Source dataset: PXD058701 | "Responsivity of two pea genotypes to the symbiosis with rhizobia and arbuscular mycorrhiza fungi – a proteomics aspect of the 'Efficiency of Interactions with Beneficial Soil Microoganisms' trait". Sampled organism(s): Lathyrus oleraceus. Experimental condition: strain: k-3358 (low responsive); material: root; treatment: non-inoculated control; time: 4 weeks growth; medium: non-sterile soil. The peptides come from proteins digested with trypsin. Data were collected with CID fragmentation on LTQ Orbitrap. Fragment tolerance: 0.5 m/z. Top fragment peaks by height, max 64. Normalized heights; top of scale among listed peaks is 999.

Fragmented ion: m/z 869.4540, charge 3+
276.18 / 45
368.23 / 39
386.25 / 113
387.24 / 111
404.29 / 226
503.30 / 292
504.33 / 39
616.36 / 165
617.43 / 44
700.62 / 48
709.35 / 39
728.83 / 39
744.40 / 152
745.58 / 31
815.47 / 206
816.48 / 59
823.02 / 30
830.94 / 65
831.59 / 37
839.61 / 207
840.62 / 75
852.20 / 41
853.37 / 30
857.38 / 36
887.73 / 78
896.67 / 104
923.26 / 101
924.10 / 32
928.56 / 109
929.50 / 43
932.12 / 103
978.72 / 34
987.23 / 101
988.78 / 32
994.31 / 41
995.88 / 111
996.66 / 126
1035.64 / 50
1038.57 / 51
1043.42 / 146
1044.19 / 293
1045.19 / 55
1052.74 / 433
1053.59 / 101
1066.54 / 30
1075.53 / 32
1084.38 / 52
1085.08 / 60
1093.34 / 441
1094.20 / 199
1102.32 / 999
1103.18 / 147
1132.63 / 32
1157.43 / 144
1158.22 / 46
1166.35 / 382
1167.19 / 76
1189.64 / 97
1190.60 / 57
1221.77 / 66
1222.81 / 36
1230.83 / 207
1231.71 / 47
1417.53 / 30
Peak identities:
ion	m/z
y2	276.18
y3	404.29
y4	503.30
y5	616.36
y6	744.40
y7	815.47
y8	928.56
y9	1075.53
y10	1132.63
y11	1189.64
b8	857.38
b18++	896.67
b19++	932.12
b20++	995.88
b21++	1052.74
b22++	1102.32
b23++	1166.35
b24++	1230.83
y3-H2O	386.25
b15-H2O++	728.83
b19-H2O++	923.26
b20-H2O++	987.23
b22-H2O++	1093.34
b24-H2O++	1221.77
b23-H2O++ or b23-NH3++	1157.43
y4 13C	504.33
y5 13C	617.43
y6 13C	745.58
y7 13C	816.48
y8 13C	929.50
y11 13C	1190.60
Suggested sequence: EKLVDTNGAGDAFVGGFLAQLVQEK (99%)
PTMs: none
Explained intensity: 67%
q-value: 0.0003
Neutral mass: 2605.340 Da
Stretches of unproven order: E1-G8, A9-V14